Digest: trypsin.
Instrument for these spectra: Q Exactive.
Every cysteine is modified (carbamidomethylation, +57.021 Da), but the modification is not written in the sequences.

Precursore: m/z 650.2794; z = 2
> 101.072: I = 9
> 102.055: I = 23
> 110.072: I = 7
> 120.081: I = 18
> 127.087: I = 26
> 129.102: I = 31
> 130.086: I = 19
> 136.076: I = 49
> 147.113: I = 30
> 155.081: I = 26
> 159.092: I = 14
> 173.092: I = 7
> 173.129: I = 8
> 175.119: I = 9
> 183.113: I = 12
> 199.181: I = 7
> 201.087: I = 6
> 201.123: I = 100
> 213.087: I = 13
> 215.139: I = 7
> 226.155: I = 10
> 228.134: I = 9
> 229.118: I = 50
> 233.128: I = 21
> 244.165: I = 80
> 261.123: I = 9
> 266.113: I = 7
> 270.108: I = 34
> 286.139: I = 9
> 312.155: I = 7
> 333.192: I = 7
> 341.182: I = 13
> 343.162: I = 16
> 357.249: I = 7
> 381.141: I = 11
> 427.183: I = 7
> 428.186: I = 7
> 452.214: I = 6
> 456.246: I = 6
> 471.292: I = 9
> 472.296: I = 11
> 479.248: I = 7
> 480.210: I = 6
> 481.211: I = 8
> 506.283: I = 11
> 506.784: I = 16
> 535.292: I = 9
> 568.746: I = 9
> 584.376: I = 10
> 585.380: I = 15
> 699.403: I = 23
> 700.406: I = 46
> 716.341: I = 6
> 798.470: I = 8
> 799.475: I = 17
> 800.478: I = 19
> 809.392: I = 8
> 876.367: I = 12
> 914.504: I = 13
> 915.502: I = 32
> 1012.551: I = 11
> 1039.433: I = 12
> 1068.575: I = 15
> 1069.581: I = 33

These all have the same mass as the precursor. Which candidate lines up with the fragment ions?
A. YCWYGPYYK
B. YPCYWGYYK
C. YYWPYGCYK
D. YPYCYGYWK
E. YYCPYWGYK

Answer: D
Ion types: b and y; matched: 2 for A, 5 for B, 2 for C, 7 for D and 3 for E.

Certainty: very high
Fragment matches:
ion	m/z
y1-H2O	129.102
y1-NH3	130.086
imm. Y	136.076
y1	147.113
imm. W	159.092
a2	233.128
b2	261.123
y2	333.192
y8²⁺	568.746
y5	716.341
y6	876.367
y7	1039.433